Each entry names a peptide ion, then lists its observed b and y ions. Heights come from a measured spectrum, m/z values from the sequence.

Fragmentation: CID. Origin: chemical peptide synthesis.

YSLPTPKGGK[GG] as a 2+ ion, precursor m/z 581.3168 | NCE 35
251.103 5 b2
261.156 2 y1
300.677 3 y5++
318.177 2 y2
364.187 3 b3
375.199 2 y3
399.727 29 y7++
456.269 42 y8++
499.785 3 y9++
503.294 1 y4
562.287 7 b5
600.346 19 y5
701.394 5 y6
787.435 2 b7
798.447 100 y7
901.478 2 b9
911.531 4 y8

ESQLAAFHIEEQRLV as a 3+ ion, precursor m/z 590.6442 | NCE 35
387.271 2 y3
442.717 2 b8++
458.225 2 b4
512.283 26 y8++
515.330 3 y4
529.262 2 b5
563.780 3 b10++
621.336 100 y10++
644.373 4 y5
656.854 93 y11++
713.396 26 y12++
773.415 5 y6
777.425 4 y13++
886.499 8 y7

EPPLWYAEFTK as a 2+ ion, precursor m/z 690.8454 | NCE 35
248.160 1 y2
395.229 6 y3
524.271 8 y4
577.798 35 y9++
595.309 21 y5
623.319 1 b5
626.324 1 y10++
758.372 100 y6
944.451 18 y7
1154.588 5 y9

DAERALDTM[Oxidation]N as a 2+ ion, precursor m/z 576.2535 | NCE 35
280.096 15 y2
316.114 5 b3
381.144 42 y3
472.215 14 b4
483.221 7 y8++
496.171 75 y4
510.227 20 b9++
518.740 6 y9++
543.252 24 b5
609.255 6 y5
656.336 100 b6
680.292 12 y6
771.363 56 b7
836.393 9 y7
872.411 21 b8
1019.446 33 b9